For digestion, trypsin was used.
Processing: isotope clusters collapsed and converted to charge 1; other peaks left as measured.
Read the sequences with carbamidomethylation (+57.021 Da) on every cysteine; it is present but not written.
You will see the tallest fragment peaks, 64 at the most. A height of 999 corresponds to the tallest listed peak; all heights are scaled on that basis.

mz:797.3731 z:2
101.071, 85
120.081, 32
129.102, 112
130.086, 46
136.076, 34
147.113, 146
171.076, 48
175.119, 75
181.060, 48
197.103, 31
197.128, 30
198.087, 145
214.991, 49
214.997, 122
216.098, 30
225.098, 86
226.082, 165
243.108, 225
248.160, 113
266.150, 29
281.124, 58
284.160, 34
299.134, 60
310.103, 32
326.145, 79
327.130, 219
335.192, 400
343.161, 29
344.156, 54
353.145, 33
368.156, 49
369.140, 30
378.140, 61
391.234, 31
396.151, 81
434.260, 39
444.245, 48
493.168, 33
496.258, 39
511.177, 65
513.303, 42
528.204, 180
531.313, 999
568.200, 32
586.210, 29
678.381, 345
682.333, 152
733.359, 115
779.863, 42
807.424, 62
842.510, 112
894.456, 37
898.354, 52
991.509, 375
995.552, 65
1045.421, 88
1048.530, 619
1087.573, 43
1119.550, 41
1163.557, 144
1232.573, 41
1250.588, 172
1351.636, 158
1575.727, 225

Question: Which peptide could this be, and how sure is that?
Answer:
- QNTSDGPSEFPVSTK (99%)

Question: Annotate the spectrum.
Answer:
| m/z | ion |
|---|---|
| 101.071 | a1 |
| 120.081 | imm(F) |
| 129.102 | y1-H2O |
| 130.086 | y1-NH3 |
| 147.113 | y1 |
| 197.128 | int(PV) |
| 198.087 | int(NT-H2O) |
| 216.098 | int(NT) |
| 225.098 | b2-H2O |
| 226.082 | b2-NH3 |
| 243.108 | b2 |
| 248.160 | y2 |
| 266.150 | int(PVS-H2O) |
| 284.160 | int(PVS) |
| 326.145 | b3-H2O |
| 327.130 | b3-NH3 |
| 335.192 | y3 |
| 344.156 | b3 |
| 434.260 | y4 |
| 496.258 | y9++ |
| 513.303 | y5-H2O |
| 528.204 | b5-H2O |
| 531.313 | y5 |
| 586.210 | b6-NH3 |
| 678.381 | y6 |
| 807.424 | y7 |
| 894.456 | y8 |
| 898.354 | b9-H2O |
| 991.509 | y9 |
| 1045.421 | b10-H2O |
| 1048.530 | y10 |
| 1163.557 | y11 |
| 1232.573 | y12-H2O |
| 1250.588 | y12 |
| 1351.636 | y13 |

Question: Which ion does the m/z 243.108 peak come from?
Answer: mz=243.108; ion=b2; description=the first 2 residues (QN), charge 1+

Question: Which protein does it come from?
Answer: Clustered mitochondria protein homolog isoform X1 (LOC104234895, A0A1U7X404, Nicotiana sylvestris), residues 1619 to 1633; number of other genes with the same peptide: 3.

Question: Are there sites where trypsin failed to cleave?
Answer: No missed cleavages.